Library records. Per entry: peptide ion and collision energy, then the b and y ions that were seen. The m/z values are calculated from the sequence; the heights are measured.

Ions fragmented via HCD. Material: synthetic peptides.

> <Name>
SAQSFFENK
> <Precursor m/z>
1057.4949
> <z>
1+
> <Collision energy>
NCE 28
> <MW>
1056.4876
m/z (Th),Abundance,annotation
537.27,100,y(4)
771.37,65,y(6)
684.34,47,y(5)
261.16,35,y(2)
390.20,31,y(3)
374.17,29,b(4)
668.30,28,b(6)
797.35,26,b(7)
899.43,25,y(7)
287.14,21,b(3)
521.24,21,b(5)
911.39,8,b(8)
970.46,5,y(8)
159.08,4,b(2)
147.11,3,y(1)

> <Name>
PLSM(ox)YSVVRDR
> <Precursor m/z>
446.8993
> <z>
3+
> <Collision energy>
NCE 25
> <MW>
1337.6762
m/z (Th),Abundance,annotation
564.78,100,y(9)++
621.32,46,y(10)++
211.14,13,b(2)
175.12,6,y(1)
447.74,4,y(7)++
521.26,4,y(8)++
582.79,3,b(10)++
298.18,1,b(3)

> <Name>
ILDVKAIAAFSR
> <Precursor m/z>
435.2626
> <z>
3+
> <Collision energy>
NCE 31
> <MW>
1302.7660
m/z (Th),Abundance,annotation
735.41,100,y(7)
551.29,71,y(5)
432.26,51,y(8)++
664.38,50,y(6)
480.26,37,y(4)
595.85,36,y(11)++
175.12,34,y(1)
539.31,31,y(10)++
409.22,24,y(3)
481.79,23,y(9)++
863.51,23,y(8)
227.18,17,b(2)
262.15,12,y(2)
342.20,8,b(3)
640.40,8,b(6)
441.27,2,b(4)
521.82,2,b(10)++
753.49,2,b(7)
962.58,2,y(9)

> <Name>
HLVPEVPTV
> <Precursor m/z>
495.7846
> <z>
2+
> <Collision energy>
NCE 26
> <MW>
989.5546
m/z (Th),Abundance,annotation
675.38,100,b(6)
316.19,82,y(3)
350.22,46,b(3)
576.31,33,b(5)
251.15,18,b(2)
219.13,8,y(2)
873.48,5,b(8)
118.09,4,y(1)
110.07,3,imm. H
338.19,2,b(6)++
386.72,2,b(7)++
415.26,2,y(4)
437.25,2,b(8)++
288.66,1,b(5)++

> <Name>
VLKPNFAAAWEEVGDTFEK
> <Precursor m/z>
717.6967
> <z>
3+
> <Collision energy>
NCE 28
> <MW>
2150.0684
m/z (Th),Abundance,annotation
696.32,100,y(6)
912.53,52,b(9)
924.43,51,y(8)
795.39,46,y(7)
1053.47,38,y(9)
524.27,21,y(4)
841.49,21,b(8)
639.30,14,y(5)
213.16,12,b(2)
421.25,12,b(8)++
147.11,11,y(1)
770.46,11,b(7)
1239.55,11,y(10)
423.22,10,y(3)
276.16,9,y(2)
1098.61,9,b(10)
385.73,7,b(7)++
456.77,6,b(9)++
699.42,6,b(6)
549.81,5,b(10)++
614.33,5,b(11)++
341.25,4,b(3)
620.28,4,y(10)++
678.85,4,b(12)++
1227.65,2,b(11)
552.35,1,b(5)
1310.59,1,y(11)
1356.69,1,b(12)

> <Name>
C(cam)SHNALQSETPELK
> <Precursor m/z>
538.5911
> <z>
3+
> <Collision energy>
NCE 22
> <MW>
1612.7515
m/z (Th),Abundance,annotation
803.41,100,y(7)
406.18,83,b(7)++
683.29,56,b(6)
570.21,44,b(5)
587.34,41,y(5)
342.15,36,b(6)++
486.29,33,y(4)
931.47,26,y(8)
466.24,22,y(8)++
716.38,22,y(6)
285.61,20,b(5)++
449.70,18,b(8)++
402.21,14,y(7)++
811.35,14,b(7)
260.20,11,y(2)
514.22,10,b(9)++
564.74,10,b(10)++
147.11,7,y(1)
522.78,4,y(9)++
243.65,3,y(4)++
294.17,3,y(5)++
499.17,3,b(4)
677.79,3,b(12)++
385.13,2,b(3)
683.85,2,y(12)++
727.37,2,y(13)++
734.33,2,b(13)++
898.38,2,b(8)
358.69,1,y(6)++
1027.43,1,b(9)

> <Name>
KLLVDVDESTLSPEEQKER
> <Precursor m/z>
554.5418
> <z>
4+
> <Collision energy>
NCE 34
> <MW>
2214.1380
m/z (Th),Abundance,annotation
458.23,100,y(7)++
501.75,94,y(8)++
915.45,53,y(7)
569.37,45,b(5)
783.46,35,b(7)
1002.49,29,y(8)
558.29,27,y(9)++
454.34,19,b(4)
689.36,19,y(5)
608.81,18,y(10)++
652.33,17,y(11)++
668.43,15,b(6)
818.40,15,y(6)
175.12,14,y(1)
560.32,14,y(4)
355.27,11,b(3)
432.26,9,y(3)
912.50,9,b(8)
304.16,6,y(2)
242.19,5,b(2)
409.70,4,y(6)++
774.36,4,y(13)++
716.85,3,y(12)++
1115.57,3,y(9)
305.82,2,y(7)+++
1100.58,2,b(10)

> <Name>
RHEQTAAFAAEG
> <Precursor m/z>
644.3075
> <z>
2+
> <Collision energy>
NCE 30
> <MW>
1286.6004
m/z (Th),Abundance,annotation
506.75,100,b(9)++
471.23,87,b(8)++
397.70,78,b(7)++
794.39,52,b(7)
941.46,32,b(8)
1012.50,29,b(9)
1083.53,29,b(10)
542.27,22,b(10)++
362.18,19,b(6)++
276.12,12,y(3)
205.08,10,y(2)
723.35,10,b(6)
606.79,7,b(11)++
347.16,5,y(4)
652.32,4,b(5)
294.17,3,b(2)
423.21,3,b(3)
494.22,2,y(5)